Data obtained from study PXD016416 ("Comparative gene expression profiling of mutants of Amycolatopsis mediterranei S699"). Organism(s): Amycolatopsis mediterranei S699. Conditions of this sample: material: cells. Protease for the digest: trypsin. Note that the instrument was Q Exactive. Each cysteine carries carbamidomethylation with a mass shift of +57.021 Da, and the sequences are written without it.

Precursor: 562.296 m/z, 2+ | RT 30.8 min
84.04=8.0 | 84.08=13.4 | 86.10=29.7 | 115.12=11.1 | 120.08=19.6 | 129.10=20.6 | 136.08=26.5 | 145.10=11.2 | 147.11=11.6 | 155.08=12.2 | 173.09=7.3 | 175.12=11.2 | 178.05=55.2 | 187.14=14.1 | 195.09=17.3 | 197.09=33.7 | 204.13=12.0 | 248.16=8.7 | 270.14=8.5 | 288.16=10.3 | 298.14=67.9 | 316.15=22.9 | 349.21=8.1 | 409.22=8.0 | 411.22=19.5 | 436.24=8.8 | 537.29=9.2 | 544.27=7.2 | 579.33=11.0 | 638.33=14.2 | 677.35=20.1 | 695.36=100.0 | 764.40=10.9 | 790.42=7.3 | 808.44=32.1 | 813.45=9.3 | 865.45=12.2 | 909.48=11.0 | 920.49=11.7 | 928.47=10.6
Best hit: [+42.0106]-TATLGTTSTTK, very strong
Chemical formula: C46H82N12O20 | Calculated mass: 1122.5768 Da | Cleavages seen: 9 of 10 | From protein: Threonine synthase (RAM_34305, A0A9R0P324) | Protein positions: 2-12 | Measured neutral mass: 1122.577 Da
Ions assigned: y7 at 695.36 | b3-H2O at 298.14 | b2-H2O at 197.09 | y8 at 808.44 | immonium L/I at 86.10 | b3 at 316.15 | y1-H2O at 129.10 | y7-H2O at 677.35 | b4-H2O at 411.22 | y6 at 638.33 | immonium K-NH3 at 84.08 | AT-H2O internal at 155.08 | y1 at 147.11 | AT-CO internal at 145.10 | y9 at 909.48 | a3 at 288.16 | y5 at 537.29 | y4 at 436.24 | y2 at 248.16 | y3 at 349.21 | y8-H2O at 790.42 | AT internal at 173.09